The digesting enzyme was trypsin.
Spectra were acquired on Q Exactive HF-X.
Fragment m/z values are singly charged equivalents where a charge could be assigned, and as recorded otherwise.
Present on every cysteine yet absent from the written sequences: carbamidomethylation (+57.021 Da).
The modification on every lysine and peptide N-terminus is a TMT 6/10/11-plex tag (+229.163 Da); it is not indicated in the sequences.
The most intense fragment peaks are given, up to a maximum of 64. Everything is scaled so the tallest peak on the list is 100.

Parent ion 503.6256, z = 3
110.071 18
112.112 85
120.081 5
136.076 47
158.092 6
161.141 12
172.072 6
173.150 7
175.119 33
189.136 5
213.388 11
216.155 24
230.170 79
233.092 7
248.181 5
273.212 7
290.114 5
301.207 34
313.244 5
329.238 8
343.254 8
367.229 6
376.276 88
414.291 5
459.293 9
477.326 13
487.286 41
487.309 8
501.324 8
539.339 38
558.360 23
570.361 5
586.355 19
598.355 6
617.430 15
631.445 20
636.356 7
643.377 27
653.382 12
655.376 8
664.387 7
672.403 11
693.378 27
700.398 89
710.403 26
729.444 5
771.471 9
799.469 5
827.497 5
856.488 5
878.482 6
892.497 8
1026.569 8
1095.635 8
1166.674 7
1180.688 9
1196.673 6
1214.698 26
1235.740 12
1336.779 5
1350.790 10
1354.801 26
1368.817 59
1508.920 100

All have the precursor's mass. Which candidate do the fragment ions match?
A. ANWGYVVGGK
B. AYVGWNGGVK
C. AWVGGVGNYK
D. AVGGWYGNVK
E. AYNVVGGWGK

Candidate C. b and y ions matched: 2 for A, 2 for B, 11 for C, 3 for D and 2 for E.

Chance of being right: 0.99
Fragment ions:
136.076,immonium Y
230.170,tag ion
273.212,a1
301.207,b1
376.276,y1
459.293,a2
487.286,b2
539.339,y2
558.360,a3
586.355,b3
636.356,y3-NH3
643.377,b4
653.382,y3
672.403,a5
693.378,y4-NH3
700.398,b5
710.403,y4
771.471,a6
799.469,b6
856.488,b7